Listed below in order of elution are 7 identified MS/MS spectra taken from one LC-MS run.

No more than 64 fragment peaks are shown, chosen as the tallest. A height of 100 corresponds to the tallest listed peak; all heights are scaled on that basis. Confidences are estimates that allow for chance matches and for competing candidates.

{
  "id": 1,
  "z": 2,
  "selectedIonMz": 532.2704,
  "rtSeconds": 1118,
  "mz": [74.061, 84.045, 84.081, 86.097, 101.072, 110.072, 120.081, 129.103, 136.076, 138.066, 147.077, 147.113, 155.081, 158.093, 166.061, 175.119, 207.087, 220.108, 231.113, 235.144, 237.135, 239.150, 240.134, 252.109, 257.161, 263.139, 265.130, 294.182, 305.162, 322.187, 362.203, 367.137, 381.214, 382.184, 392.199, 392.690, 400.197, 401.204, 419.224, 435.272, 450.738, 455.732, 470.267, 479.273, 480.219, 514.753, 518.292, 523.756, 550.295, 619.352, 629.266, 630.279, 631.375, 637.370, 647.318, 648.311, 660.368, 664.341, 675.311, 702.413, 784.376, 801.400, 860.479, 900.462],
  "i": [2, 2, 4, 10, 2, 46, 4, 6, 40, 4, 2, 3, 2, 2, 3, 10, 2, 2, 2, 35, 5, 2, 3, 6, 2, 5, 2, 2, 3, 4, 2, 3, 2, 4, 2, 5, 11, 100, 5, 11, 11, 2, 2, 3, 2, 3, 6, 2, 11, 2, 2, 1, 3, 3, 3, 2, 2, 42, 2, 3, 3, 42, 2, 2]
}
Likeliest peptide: YVHNDIFR (confidence 0.99)
Calculated mass: 1062.5247 Da | Precursor error: +1.5 ppm | Intensity explained: 83% | Taxon: Homo sapiens | Order taken from the database: none
What each peak is: imm. L/I (86.10), imm. H (110.07), imm. F (120.08), imm. Y (136.08), y(1)-NH3 (158.09), y(1) (175.12), a(2) (235.14), int. VH (237.14), int. HN (252.11), b(2) (263.14), y(2)-NH3 (305.16), y(2) (322.19), int. HND (367.14), b(3)-H2O (382.18), y(6)-H2O++ (392.20), y(6)-NH3++ (392.69), b(3) (400.20), y(6)++ (401.20), y(3) (435.27), y(7)++ (450.74), int. HNDI (480.22), p-NH3++ (523.76), y(4) (550.30), b(5) (629.27), y(5)-NH3 (647.32), y(5) (664.34), y(6)-NH3 (784.38), y(6) (801.40), y(7) (900.46)

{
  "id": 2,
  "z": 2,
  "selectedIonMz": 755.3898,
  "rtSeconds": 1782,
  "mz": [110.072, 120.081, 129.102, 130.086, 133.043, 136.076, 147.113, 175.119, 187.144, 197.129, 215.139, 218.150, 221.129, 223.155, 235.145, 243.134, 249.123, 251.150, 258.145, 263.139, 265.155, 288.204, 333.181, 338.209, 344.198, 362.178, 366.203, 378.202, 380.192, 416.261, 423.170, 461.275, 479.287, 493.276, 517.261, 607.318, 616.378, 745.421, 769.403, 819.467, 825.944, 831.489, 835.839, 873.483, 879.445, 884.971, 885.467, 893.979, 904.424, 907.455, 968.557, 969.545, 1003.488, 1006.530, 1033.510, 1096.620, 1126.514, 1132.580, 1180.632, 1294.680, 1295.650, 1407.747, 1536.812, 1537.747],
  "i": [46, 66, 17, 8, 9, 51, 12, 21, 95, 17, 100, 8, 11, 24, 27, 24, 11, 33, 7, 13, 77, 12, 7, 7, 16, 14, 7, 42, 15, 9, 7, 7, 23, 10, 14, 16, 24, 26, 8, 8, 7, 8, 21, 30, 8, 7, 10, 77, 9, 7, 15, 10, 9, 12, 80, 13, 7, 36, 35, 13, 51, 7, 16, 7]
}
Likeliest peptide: TIYVC(+57.02)QESLQLR (confidence 0.99)
Calculated mass: 1508.7657 Da | Precursor error: -0.4 ppm | Intensity explained: 46% | Taxon: Homo sapiens | Order taken from the database: T1-I2, S8-L9
What each peak is: imm. C(cam) (133.04), imm. Y (136.08), y(1) (175.12), a(2) (187.14), b(2)-H2O (197.13), b(2) (215.14), int. YV-CO (235.15), int. YV (263.14), y(2) (288.20), b(3) (378.20), y(3) (416.26), int. YVC(+57.02) (423.17), y(8)++ (517.26), y(5) (616.38), y(6) (745.42), y(7) (873.48), y(8) (1033.51), y(9) (1132.58), y(10) (1295.65)

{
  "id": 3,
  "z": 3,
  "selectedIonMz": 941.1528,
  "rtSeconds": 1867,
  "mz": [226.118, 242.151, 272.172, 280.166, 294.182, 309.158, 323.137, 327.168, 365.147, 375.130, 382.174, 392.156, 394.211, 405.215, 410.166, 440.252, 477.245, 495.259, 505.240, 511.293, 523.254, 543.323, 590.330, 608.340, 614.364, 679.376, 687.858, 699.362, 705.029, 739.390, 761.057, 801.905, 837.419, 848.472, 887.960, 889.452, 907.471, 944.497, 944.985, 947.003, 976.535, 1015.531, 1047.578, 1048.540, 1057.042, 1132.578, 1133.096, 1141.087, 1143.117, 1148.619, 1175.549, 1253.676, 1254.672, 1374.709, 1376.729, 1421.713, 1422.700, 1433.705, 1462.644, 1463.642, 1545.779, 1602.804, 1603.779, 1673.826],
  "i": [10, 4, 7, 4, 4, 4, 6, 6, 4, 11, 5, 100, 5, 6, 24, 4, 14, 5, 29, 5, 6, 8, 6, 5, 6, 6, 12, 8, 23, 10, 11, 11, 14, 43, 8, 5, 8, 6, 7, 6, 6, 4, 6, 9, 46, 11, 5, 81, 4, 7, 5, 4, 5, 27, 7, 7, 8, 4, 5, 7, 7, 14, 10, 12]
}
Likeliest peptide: QNPSLPAPQTLAGGNPETAQPHAGTLPR at M+1 (confidence 0.90)
Calculated mass: 2819.4315 Da | Intensity explained: 54% | Taxon: Homo sapiens | Order taken from the database: Q1-L5, P6-A7, P8-Q9, T10-L11, G14-N15, P16-E17, P21-H22, G24-L26, P27-R28
What each peak is: int. PQ (226.12), int. LAG (242.15), y(2) (272.17), int. PQT-H2O (309.16), b(3)-NH3 (323.14), int. PQT (327.17), int. PAPQ (394.21), b(4)-NH3 (410.17), int. PQTL (440.25), int. PAPQT (495.26), b(5)-NH3 (523.25), y(5) (543.32), int. PAPQTL (608.34), y(6) (614.36), y(13)++ (687.86), y(16)++ (801.91), y(17)++ (837.42), y(8) (848.47), y(19)++ (944.50), y(9) (976.54), y(10) (1047.58), y(21)-NH3++ (1048.54), y(21)++ (1057.04), y(23)-NH3++ (1132.58), y(23)++ (1141.09), y(11) (1148.62), y(13) (1374.71), y(15) (1545.78), y(16) (1602.80), y(17) (1673.83)

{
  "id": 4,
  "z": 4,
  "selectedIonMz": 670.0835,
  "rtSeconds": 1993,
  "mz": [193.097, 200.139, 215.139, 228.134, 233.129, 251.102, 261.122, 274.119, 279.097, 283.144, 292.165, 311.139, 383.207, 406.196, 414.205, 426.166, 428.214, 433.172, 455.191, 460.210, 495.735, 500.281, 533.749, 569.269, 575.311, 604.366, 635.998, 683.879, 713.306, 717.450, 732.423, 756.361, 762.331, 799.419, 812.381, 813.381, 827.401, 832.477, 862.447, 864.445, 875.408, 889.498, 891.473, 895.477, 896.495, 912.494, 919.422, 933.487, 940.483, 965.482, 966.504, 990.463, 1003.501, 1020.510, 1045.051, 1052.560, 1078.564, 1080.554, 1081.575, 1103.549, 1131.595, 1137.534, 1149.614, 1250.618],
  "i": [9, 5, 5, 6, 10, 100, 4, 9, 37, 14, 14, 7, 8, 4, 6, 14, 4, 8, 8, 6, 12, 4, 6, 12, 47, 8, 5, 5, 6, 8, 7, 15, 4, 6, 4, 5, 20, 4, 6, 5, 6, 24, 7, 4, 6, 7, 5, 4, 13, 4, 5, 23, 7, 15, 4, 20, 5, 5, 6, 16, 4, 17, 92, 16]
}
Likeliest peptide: DYFYASRPESQALPYGDISELKK (confidence 0.90)
Calculated mass: 2676.3071 Da | Precursor error: -0.8 ppm | Intensity explained: 52% | Taxon: Homo sapiens | Order taken from the database: D1-Y2, A5-L13, S19-K23
What each peak is: int. PY-CO (233.13), a(2) (251.10), int. PY (261.12), b(2) (279.10), int. YF-CO (283.14), int. YF (311.14), b(3) (426.17), int. PYGD (433.17), y(10)++ (575.31), y(5) (604.37), y(6) (717.45), b(14)++ (813.38), y(7) (832.48), y(8) (889.50), y(19)++ (1045.05), y(9) (1052.56), y(10)-H2O (1131.60), y(10) (1149.61)

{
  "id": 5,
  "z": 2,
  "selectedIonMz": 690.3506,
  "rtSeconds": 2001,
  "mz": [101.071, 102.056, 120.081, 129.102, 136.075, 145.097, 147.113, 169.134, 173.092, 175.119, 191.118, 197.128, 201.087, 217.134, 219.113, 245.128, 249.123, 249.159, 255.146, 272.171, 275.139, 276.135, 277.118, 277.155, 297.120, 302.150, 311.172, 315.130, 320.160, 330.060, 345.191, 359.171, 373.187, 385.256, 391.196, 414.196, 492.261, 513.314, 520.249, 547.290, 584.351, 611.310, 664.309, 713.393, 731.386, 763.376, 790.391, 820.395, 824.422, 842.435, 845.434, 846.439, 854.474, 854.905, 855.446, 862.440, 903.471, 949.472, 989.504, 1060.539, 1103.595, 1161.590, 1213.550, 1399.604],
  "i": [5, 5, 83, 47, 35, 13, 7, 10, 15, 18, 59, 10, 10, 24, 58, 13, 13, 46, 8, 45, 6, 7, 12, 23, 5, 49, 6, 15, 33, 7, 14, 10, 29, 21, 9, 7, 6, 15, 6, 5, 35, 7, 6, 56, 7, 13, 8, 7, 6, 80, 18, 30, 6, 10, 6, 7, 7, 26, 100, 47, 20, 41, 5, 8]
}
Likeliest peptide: AFTAFEEAQLPR (confidence 0.99)
Calculated mass: 1378.6881 Da | Precursor error: -1.1 ppm | Intensity explained: 63% | Taxon: Homo sapiens | Order taken from the database: A1-F2
What each peak is: imm. Q (101.07), imm. E (102.06), imm. F (120.08), int. TA-CO (145.10), int. TA (173.09), y(1) (175.12), a(2) (191.12), int. EA (201.09), b(2) (219.11), int. FT (249.12), y(2)-NH3 (255.15), y(2) (272.17), int. FE (277.12), b(3)-H2O (302.15), b(3) (320.16), b(4)-H2O (373.19), y(3) (385.26), b(4) (391.20), y(4) (513.31), y(5) (584.35), y(6) (713.39), y(7)-H2O (824.42), y(7) (842.44), y(8) (989.50), y(9) (1060.54), y(10) (1161.59)

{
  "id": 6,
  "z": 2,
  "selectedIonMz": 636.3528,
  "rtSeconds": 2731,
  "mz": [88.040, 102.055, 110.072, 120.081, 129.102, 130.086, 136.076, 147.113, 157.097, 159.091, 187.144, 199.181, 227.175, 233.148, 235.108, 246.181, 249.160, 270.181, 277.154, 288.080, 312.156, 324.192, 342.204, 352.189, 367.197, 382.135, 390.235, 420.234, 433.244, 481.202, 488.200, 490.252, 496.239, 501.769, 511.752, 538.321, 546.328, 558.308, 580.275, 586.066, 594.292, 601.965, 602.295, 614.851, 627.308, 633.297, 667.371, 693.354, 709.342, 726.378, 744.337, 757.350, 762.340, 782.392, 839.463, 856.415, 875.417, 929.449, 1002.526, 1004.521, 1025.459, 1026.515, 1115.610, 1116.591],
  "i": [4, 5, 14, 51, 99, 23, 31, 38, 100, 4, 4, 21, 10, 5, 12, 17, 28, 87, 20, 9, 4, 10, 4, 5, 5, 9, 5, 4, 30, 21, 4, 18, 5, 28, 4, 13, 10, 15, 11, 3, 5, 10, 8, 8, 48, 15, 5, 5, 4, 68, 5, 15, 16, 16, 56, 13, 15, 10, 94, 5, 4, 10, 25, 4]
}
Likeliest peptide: (+43.01)-IIYIVHDEVK (confidence 0.99)
Calculated mass: 1270.6921 Da | Precursor error: -0.9 ppm | Intensity explained: 71% | Taxon: Homo sapiens | Order taken from the database: D7-E8
What each peak is: imm. D (88.04), imm. E (102.06), imm. H (110.07), a(1) (129.10), y(1)-NH3 (130.09), imm. Y (136.08), y(1) (147.11), b(1) (157.10), y(2) (246.18), int. IY-CO (249.16), b(2) (270.18), int. IY (277.15), int. HDE (382.14), y(7)++ (420.23), b(3) (433.24), int. VHDE (481.20), y(4) (490.25), y(8)++ (501.77), b(4) (546.33), y(9)++ (558.31), y(5) (627.31), y(6) (726.38), y(7) (839.46), y(8) (1002.53), y(9) (1115.61)

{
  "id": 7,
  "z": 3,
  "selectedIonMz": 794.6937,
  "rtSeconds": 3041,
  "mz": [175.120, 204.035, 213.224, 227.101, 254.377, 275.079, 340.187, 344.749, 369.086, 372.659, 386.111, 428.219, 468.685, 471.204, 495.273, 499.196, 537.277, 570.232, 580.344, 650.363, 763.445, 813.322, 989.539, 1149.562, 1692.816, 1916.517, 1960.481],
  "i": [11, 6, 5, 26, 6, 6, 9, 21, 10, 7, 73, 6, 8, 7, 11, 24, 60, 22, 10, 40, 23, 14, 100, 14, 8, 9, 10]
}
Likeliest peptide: C(+57.02)NQIANELC(+57.02)EC(+57.02)PELLGSAFR at M+1 (confidence 0.90)
Calculated mass: 2380.0610 Da | Intensity explained: 79% | Taxon: Homo sapiens | Order taken from the database: C1-N2, Q3-E10, P12-E13, G16-F19
What each peak is: y(1) (175.12), int. PE (227.10), b(2) (275.08), int. PEL (340.19), b(3)-NH3 (386.11), y(9)++ (495.27), b(4)-NH3 (499.20), y(5) (537.28), b(5)-NH3 (570.23), y(6) (650.36), y(7) (763.45), b(7)-NH3 (813.32), y(9) (989.54), y(10) (1149.56)

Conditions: Taxon: Homo sapiens. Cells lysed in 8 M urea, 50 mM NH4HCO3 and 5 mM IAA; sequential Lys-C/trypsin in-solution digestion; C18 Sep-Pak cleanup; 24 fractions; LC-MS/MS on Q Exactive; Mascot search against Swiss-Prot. Spectra were acquired by HCD fragmentation.